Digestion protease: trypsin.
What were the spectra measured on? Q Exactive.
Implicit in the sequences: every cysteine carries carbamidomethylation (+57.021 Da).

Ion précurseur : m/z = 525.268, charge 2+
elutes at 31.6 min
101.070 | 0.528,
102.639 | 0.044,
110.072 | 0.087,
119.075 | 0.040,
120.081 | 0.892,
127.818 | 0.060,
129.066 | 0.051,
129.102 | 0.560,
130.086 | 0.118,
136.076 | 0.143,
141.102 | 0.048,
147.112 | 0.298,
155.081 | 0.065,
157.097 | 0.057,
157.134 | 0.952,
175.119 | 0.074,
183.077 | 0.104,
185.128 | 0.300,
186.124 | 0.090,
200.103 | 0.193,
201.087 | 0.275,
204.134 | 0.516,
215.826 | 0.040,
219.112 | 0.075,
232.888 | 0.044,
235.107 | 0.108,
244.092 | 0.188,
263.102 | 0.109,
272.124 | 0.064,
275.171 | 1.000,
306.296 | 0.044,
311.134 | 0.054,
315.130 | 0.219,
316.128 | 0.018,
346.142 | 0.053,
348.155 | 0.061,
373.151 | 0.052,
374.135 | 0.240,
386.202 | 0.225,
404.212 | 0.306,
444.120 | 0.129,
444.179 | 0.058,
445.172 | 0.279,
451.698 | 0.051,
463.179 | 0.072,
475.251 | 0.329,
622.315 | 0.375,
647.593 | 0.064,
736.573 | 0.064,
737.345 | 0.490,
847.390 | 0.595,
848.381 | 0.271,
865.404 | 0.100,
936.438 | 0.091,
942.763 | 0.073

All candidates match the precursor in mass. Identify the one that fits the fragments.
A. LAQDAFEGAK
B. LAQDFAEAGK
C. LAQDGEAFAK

Candidate B.

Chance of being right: 99%
Fragment assignments: 147.112 y1; 204.134 y2; 275.171 y3; 404.212 y4; 475.251 y5; 622.315 y6; 737.345 y7; 865.404 y8; 936.438 y9; 185.128 b2; 129.102 y1-H2O; 130.086 y1-NH3; 186.124 y2-H2O; 386.202 y4-H2O; 847.390 y8-H2O; 848.381 y8-NH3; 157.134 a2; 129.066 int(AG); 183.077 int(AE-H2O); 200.103 int(AQ); 201.087 int(AE); 219.112 int(FA); 235.107 int(DF-CO); 244.092 int(QD); 263.102 int(DF); 272.124 int(AEA); 315.130 int(AQD); 348.155 int(FAE); 463.179 int(DFAE); 101.070 immonium Q; 120.081 immonium F